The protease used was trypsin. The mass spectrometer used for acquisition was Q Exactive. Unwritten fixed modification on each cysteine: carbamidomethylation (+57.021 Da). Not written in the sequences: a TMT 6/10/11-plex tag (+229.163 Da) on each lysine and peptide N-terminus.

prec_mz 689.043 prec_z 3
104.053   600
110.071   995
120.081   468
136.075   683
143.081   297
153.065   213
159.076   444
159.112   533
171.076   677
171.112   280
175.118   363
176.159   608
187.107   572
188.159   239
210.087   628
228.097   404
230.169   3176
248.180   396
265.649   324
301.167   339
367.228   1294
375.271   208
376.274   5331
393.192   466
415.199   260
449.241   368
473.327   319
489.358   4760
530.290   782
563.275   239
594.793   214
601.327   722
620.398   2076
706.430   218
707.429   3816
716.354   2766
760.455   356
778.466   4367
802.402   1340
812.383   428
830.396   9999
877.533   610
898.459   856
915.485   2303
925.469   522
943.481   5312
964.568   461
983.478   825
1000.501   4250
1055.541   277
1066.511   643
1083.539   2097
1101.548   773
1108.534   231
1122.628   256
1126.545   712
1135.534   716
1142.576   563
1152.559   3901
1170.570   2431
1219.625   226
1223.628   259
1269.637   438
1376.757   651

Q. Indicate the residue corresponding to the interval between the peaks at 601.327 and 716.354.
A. Between the peaks lies a gap of 115.027, matching aspartate (D), for which the residue mass is 115.027.

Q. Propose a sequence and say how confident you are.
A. HYADNLGTSVASMLK
Match probability: 0.99
Lower-ranked matches: nothing close

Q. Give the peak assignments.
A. 376.27 is y1+; 489.36 is y2+; 620.40 is y3+; 707.43 is y4+; 778.47 is y5+; 877.53 is y6+; 964.57 is y7+; 1122.63 is y9+; 367.23 is b1+; 530.29 is b2+; 265.65 is b2++; 601.33 is b3+; 301.17 is b3++; 716.35 is b4+; 830.40 is b5+; 943.48 is b6+; 1000.50 is b7+; 1101.55 is b8+; 594.79 is b9++; 760.46 is y5-H2O+; 812.38 is b5-H2O+; 925.47 is b6-H2O+; 983.48 is b7-NH3+; 1083.54 is b8-H2O+; 1170.57 is b9-H2O+; 1269.64 is b10-H2O+; 802.40 is a5+; 915.49 is a6+; 159.08 is GT internal; 159.11 is SV-CO internal; 171.11 is LG internal; 187.11 is SV internal; 104.05 is imm. M; 110.07 is imm. H; 136.08 is imm. Y; 230.17 is cleaved tag

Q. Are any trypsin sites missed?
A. No.

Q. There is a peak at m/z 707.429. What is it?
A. The ion y4+ accounts for m/z 707.429: the last 4 residues (SMLK), charge 1+.